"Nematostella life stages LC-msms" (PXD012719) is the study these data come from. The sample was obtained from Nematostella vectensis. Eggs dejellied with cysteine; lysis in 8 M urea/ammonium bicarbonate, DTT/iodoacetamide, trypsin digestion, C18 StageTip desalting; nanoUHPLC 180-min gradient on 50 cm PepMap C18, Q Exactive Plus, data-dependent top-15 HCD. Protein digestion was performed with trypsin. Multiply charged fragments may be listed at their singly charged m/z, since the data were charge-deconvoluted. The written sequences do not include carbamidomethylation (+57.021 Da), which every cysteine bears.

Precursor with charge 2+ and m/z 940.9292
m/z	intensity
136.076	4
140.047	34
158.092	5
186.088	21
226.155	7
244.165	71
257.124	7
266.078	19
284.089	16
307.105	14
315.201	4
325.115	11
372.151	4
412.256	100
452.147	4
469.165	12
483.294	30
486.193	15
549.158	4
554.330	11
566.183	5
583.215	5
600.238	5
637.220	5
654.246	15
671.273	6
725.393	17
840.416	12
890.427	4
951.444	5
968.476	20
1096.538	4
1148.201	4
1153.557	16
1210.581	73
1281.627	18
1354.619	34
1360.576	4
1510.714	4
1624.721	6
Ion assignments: y2 +PK = 244.165, y3 +A = 315.201, y4 +P = 412.256, y5 +A = 483.294, y6 +A = 554.330, y8 +GN = 725.393, y9 +N(deam) = 840.416, y10 +Q = 968.476, y11 +Q = 1096.538, y12 +G = 1153.557, y13 +G = 1210.581, y14 +A = 1281.627, y17 +DNN = 1624.721, b2 +NA = 186.088, b3 +A = 257.124, b4 +D = 372.151, b5 +N = 486.193, b6 +N = 600.238, b7 +A = 671.273, y2-H2O = 226.155, y10-NH3 = 951.444, b5-NH3 = 469.165, b6-NH3 = 583.215, b7-NH3 = 654.246, a2 = 158.092
Suggested sequence: NAADNNAGGQQN(deam)GNAAPAPK - 0.98
Error: +1.6 ppm
Explained intensity: 75%
Taxon: Nematostella vectensis
Neutral mass: 1879.844 Da